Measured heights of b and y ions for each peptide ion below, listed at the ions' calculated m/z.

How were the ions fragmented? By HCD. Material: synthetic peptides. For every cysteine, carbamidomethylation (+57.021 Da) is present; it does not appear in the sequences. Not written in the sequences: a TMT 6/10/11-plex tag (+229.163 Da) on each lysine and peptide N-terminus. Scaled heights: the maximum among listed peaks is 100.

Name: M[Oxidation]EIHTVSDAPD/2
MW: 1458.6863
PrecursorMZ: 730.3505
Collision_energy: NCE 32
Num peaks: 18
231.098 80 y2
302.135 10 y3
429.223 35 b5 2+
478.757 13 b6 2+
504.194 1 y5
506.248 7 b2
522.273 10 b7 2+
542.251 2 y10 2+
579.787 100 b8 2+
615.305 45 b9 2+
619.332 11 b3
663.832 3 b10 2+
756.391 11 b4
857.439 6 b5
956.507 4 b6
1043.539 1 b7
1158.566 12 b8
1229.603 14 b9

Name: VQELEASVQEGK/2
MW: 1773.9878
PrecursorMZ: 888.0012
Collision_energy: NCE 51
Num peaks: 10
329.239 100 b1
376.276 11 y1
433.297 17 y2
457.297 76 b2
562.340 5 y3
586.340 66 b3
690.398 2 y4
699.424 19 b4
828.466 18 b5
899.504 4 b6

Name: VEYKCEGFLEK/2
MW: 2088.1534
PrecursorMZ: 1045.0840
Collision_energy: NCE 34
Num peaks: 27
329.239 30 b1
376.276 100 y1
458.281 44 b2
505.318 32 y2
618.402 19 y3
621.345 14 b3
634.341 7 b6 2+
662.852 3 b7 2+
734.915 7 y8 2+
736.386 9 b8 2+
765.471 9 y4
792.928 9 b9 2+
816.447 36 y9 2+
822.492 39 y5
857.450 26 b10 2+
880.968 36 y10 2+
951.535 9 y6
978.602 26 b4
1111.566 24 y7
1138.633 4 b5
1267.676 17 b6
1324.697 4 b7
1468.823 5 y8
1471.766 7 b8
1584.850 5 b9
1631.887 5 y9
1713.892 5 b10

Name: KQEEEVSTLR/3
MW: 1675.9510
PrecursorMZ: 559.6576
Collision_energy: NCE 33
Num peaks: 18
175.119 100 y1
288.203 6 y2
294.218 24 b1 2+
358.247 16 b2 2+
389.251 5 y3
422.768 44 b3 2+
476.283 10 y4
487.290 33 b4 2+
551.811 76 b5 2+
575.351 21 y5
601.345 50 b6 2+
644.861 54 b7 2+
695.385 64 b8 2+
704.394 22 y6
751.927 40 b9 2+
833.436 17 y7
962.479 6 y8
1090.537 6 y9

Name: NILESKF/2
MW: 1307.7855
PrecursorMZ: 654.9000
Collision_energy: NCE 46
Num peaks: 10
344.213 100 b1
457.297 56 b2
523.344 12 y2
570.381 29 b3
610.376 24 y3
699.424 25 b4
739.419 13 y4
786.456 7 b5
852.503 11 y5
965.587 2 y6

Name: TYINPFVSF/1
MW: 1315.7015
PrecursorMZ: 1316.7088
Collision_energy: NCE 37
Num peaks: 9
253.118 3 y2
331.218 53 b1
494.281 100 b2
596.308 2 y5
607.365 48 b3
721.408 72 b4
818.461 12 b5
965.529 11 b6
1064.598 2 b7

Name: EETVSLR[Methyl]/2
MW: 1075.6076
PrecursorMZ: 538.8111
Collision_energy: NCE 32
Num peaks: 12
189.135 100 y1
302.219 7 y2
359.213 23 b1
389.251 4 y3
488.255 21 b2
488.319 4 y4
589.303 14 b3
589.367 13 y5
688.371 30 b4
718.409 23 y6
775.404 69 b5
888.488 27 b6

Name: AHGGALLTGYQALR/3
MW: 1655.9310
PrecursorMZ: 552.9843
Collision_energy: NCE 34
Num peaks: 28
175.119 6 y1
219.637 3 b2 2+
248.147 5 b3 2+
276.658 37 b4 2+
288.203 2 y2
301.207 2 b1
312.177 100 b5 2+
325.685 1 y5 2+
359.240 6 y3
368.719 39 b6 2+
404.719 1 y7 2+
425.261 5 b7 2+
438.266 5 b2
475.785 2 b8 2+
487.299 9 y4
495.288 4 b3
504.295 2 b9 2+
552.309 8 b4
553.322 7 y10 2+
623.346 38 b5
650.362 10 y5
685.375 1 b12 2+
707.383 39 y6
736.430 22 b6
808.431 57 y7
849.514 4 b7
921.515 21 y8
1034.599 3 y9